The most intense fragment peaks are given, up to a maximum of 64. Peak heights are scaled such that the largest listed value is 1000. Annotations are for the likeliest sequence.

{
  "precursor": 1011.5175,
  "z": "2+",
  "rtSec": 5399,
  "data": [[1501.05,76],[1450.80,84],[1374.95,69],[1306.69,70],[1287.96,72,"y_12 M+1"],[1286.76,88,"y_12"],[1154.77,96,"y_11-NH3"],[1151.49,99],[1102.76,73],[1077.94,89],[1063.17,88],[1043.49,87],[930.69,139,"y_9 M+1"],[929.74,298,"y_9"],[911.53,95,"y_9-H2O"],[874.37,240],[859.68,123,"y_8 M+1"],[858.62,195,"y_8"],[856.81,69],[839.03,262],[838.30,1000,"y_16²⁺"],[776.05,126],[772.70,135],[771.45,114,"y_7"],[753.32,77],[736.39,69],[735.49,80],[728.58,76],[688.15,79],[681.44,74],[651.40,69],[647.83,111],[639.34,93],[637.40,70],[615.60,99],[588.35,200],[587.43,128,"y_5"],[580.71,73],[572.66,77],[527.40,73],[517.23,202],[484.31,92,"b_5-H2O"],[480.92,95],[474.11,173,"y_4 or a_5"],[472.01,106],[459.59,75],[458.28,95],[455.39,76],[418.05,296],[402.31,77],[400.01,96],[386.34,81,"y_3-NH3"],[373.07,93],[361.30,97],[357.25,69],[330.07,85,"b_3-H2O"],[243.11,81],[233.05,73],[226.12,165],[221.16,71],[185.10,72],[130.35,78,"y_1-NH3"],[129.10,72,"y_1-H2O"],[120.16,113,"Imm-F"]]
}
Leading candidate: EFAPGAYDELASAIIAQQK, probability 90%
Modifications: none
Elemental formula: C91H140N22O30
Precursor mass error: +4.9 ppm
Bonds covered: 6 of 18
Measured neutral mass: 2021.020 Da
Order not fixed by the main ion series: E1-A3, P4-Y7, D8-L10, A13-I14, I15-K19

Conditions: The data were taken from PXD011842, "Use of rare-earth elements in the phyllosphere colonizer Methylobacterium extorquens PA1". The sample is from Methylorubrum extorquens PA1. Sample conditions: strain: PA1; material: bacterial cells. Protease: trypsin. Instrument and fragmentation method: Orbitrap Fusion, HCD. MS2 resolution: low (0.5 m/z tolerance).